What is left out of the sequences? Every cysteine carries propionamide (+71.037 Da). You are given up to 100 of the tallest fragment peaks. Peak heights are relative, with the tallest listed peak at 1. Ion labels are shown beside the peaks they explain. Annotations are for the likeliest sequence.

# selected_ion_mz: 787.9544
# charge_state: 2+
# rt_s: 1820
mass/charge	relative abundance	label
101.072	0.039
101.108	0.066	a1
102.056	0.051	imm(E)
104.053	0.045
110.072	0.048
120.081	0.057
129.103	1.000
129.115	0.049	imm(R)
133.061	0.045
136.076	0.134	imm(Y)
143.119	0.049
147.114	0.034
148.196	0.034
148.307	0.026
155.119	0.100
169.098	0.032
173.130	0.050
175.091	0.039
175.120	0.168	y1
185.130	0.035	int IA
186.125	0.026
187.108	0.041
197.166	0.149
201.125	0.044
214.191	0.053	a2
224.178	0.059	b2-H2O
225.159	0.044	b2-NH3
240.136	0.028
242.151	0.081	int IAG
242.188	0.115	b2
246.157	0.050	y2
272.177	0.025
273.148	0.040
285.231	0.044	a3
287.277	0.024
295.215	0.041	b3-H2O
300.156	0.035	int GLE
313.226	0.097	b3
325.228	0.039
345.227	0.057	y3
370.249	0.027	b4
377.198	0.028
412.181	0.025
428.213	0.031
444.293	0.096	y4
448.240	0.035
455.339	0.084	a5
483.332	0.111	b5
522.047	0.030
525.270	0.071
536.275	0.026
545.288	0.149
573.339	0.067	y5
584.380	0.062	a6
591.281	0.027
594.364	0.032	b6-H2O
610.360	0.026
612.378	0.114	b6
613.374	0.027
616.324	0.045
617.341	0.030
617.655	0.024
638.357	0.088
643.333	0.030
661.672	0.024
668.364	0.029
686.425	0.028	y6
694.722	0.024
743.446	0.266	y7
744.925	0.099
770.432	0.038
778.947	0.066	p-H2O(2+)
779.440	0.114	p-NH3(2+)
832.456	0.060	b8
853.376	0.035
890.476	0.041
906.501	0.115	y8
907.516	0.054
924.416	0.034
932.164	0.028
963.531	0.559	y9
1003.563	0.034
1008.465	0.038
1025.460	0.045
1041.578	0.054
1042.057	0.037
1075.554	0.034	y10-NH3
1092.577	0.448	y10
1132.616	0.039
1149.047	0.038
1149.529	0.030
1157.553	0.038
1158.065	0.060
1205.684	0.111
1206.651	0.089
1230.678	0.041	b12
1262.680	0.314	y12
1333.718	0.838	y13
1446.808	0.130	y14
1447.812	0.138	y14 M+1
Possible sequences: {"KIAGLEGYGLEVVAR": "99%"}
Formula: C71H119N19O21
Theoretical neutral mass: 1573.8828 Da
Cleavages seen: 14 of 14
Protein: Riboflavin biosynthesis protein RibBA (ribBA, A0A1M6KFX9)
Precursor neutral mass: 1573.894 Da
Order not shown by the fragments: none
Probably mixed in: MAQDFASRYPLVDGHGNFGSVDGDAPAAMR (4+, m/z 788.87): y3 at 377.20, y4 at 448.24, y5 at 545.29, y6 at 616.32

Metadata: The biological source of the sample is Desulfofundulus sp. TPOSR. Peptides were produced with trypsin as the protease. Instrument = Orbitrap Exploris 480; fragmentation = HCD.